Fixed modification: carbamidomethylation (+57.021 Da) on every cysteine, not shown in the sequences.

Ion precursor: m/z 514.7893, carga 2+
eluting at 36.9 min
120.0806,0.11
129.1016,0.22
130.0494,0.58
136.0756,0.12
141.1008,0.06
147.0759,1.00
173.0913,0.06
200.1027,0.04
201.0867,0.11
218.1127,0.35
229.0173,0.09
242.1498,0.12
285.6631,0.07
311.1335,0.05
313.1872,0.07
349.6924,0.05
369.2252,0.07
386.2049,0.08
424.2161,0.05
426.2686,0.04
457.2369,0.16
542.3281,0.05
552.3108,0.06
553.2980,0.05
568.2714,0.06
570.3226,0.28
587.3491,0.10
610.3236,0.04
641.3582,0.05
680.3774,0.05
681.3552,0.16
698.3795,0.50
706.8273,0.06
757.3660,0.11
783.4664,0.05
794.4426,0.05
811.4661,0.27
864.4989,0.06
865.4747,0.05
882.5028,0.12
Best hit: KEQALQLAQ
Confidence: high
Mods: none
Theoretical neutral mass: 1027.5662 Da
Precursor mass error: -2.1 ppm
Share of listed intensity explained: 78%
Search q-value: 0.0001
From protein: Succinate--CoA ligase [ADP-forming] subunit beta, mitochondrial (SUCLA2, Q9P2R7)
Precursor neutral mass: 1027.564 Da
Order taken from the database: K1-Q3
Annotated peaks:
120.0806,0.11 <?>
129.1016,0.22 <?>
130.0494,0.58 <y(1)-NH3>
136.0756,0.12 <?>
141.1008,0.06 <?>
147.0759,1.00 <y(1)>
173.0913,0.06 <?>
200.1027,0.04 <y(2)-H2O>
201.0867,0.11 <y(2)-NH3>
218.1127,0.35 <y(2)>
229.0173,0.09 <?>
242.1498,0.12 <internal LQ>
285.6631,0.07 <b(5)(2+)>
311.1335,0.05 <?>
313.1872,0.07 <y(3)-H2O>
349.6924,0.05 <b(6)(2+)>
369.2252,0.07 <?>
386.2049,0.08 <b(3)>
424.2161,0.05 <?>
426.2686,0.04 <internal ALQL>
457.2369,0.16 <b(4)>
542.3281,0.05 <a(5)>
552.3108,0.06 <b(5)-H2O>
553.2980,0.05 <b(5)-NH3>
568.2714,0.06 <?>
570.3226,0.28 <b(5)>
587.3491,0.10 <?>
610.3236,0.04 <?>
641.3582,0.05 <?>
680.3774,0.05 <b(6)-H2O>
681.3552,0.16 <b(6)-NH3>
698.3795,0.50 <b(6)>
706.8273,0.06 <?>
757.3660,0.11 <?>
783.4664,0.05 <a(7)>
794.4426,0.05 <b(7)-NH3>
811.4661,0.27 <b(7)>
864.4989,0.06 <b(8)-H2O>
865.4747,0.05 <b(8)-NH3>
882.5028,0.12 <b(8)>

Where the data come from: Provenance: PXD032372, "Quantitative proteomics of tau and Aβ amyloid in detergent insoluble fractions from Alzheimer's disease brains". The sample originates from Homo sapiens. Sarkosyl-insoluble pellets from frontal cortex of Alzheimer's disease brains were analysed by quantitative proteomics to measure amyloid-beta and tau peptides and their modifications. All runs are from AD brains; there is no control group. Sample conditions: material: frontal cortex; clinical group: Alzheimer's disease. The protease used was Lys-N. These are HCD spectra acquired on Orbitrap Eclipse.